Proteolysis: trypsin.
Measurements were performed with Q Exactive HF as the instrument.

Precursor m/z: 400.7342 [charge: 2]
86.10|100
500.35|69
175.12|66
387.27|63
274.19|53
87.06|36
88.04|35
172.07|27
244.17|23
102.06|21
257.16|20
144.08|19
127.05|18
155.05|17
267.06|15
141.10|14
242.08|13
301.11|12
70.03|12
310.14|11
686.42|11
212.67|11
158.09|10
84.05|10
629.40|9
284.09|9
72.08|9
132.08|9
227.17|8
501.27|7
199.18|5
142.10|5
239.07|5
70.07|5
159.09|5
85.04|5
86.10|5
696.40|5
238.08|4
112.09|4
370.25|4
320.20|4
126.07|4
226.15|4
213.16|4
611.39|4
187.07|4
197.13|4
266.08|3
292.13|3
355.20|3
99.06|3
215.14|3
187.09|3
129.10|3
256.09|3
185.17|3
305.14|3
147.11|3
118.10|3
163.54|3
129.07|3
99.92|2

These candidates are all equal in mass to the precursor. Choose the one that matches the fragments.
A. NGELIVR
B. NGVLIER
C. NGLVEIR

Chosen: A (NGELIVR). How many b and y ions does each candidate match? 8 for A, 4 for B and 4 for C.

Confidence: 95%
Explained peaks: 86.10: immonium L/I, 500.35: y4, 175.12: y1, 387.27: y3, 274.19: y2, 87.06: a1, 172.07: b2, 102.06: immonium E, 257.16: y2-NH3, 144.08: a2, 155.05: b2-NH3, 301.11: b3, 686.42: y6, 158.09: y1-NH3, 84.05: immonium E-H2O, 629.40: y5, 284.09: b3-NH3, 72.08: immonium V, 227.17: int(LI), 199.18: int(LI-CO), 112.09: immonium R-NH3, 370.25: y3-NH3, 213.16: int(IV), 611.39: y5-H2O, 187.07: int(GE), 185.17: int(IV-CO)